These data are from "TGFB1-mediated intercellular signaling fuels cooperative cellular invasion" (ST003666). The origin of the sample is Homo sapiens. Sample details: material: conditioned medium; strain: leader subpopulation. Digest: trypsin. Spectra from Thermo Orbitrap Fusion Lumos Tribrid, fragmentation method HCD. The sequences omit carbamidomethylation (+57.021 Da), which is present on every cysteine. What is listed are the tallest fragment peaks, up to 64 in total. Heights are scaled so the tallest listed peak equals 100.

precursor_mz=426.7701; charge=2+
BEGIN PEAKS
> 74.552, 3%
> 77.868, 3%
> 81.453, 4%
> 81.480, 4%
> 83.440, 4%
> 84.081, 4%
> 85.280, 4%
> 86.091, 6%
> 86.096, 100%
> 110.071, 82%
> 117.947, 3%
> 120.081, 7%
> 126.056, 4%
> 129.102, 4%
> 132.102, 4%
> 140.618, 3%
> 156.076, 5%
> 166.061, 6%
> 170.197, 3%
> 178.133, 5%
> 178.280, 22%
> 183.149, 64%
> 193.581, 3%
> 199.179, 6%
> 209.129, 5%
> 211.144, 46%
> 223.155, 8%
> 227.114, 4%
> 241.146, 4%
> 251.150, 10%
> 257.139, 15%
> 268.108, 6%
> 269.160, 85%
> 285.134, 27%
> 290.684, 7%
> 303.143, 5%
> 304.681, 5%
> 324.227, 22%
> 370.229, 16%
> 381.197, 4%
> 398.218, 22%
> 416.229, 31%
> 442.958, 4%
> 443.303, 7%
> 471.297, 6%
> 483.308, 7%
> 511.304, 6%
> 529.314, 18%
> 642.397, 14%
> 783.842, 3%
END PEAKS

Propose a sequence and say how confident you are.
  LPLIFHL 0.99

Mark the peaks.
86.096 = immonium L/I, 110.071 = immonium H, 120.081 = immonium F, 132.102 = y_1, 183.149 = a_2, 211.144 = b_2, 251.150 = y_2-H2O, 257.139 = int FH-CO, 269.160 = y_2, 285.134 = int FH, 324.227 = b_3, 370.229 = y_6²⁺, 398.218 = y_3-H2O, 416.229 = y_3, 471.297 = int PLIF, 511.304 = y_4-H2O, 529.314 = y_4, 642.397 = y_5